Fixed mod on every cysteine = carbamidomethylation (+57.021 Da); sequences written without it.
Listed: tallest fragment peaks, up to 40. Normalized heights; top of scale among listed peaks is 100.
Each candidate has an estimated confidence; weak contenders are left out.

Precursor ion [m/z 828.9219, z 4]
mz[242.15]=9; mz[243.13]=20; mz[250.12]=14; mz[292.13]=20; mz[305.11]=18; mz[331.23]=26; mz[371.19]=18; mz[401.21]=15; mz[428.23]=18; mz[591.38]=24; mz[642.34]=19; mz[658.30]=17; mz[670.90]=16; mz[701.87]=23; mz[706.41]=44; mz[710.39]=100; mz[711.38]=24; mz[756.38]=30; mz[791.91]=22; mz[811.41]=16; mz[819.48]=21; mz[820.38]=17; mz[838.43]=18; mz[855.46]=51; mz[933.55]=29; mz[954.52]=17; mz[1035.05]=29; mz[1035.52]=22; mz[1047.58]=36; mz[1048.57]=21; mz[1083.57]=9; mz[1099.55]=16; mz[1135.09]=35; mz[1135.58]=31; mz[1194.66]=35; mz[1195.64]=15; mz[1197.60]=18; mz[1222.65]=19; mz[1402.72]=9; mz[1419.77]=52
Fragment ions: 331.23 = y3, 591.38 = y5, 706.41 = y6, 819.48 = y7, 933.55 = y8, 1047.58 = y9, 1194.66 = y10, 1419.77 = y12, 710.39 = y12 2+, 791.91 = y13 2+, 401.21 = b4, 642.34 = b6, 756.38 = b7, 855.46 = b8, 954.52 = b9, 1083.57 = b10, 1197.60 = b11, 1402.72 = y12-NH3, 701.87 = y12-NH3 2+, 838.43 = b8-NH3, 242.15 = int LQ, 243.13 = int EL, 292.13 = int YQ, 371.19 = int ELQ
Peptide matches:
  LASELQNVVENYQIEYPQFNNLDFLLAK (99%)
Modified residues: none
Elemental formula: C152H230N36O47
Precursor mass error: -3.9 ppm
Matched intensity: 67%
From protein: Partial AB-hydrolase lipase domain-containing protein (PSYICH_LOCUS6016, A0A9P0CMV8)
Residues: 364-391
Protein's organism: Psylliodes chrysocephalus

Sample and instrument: The biological source of the sample is Psylliodes chrysocephalus. Sample details: material: whole body, adult females (pool of 4). The protein sample was treated with trypsin for digestion. Instrument and fragmentation method: Q Exactive, HCD.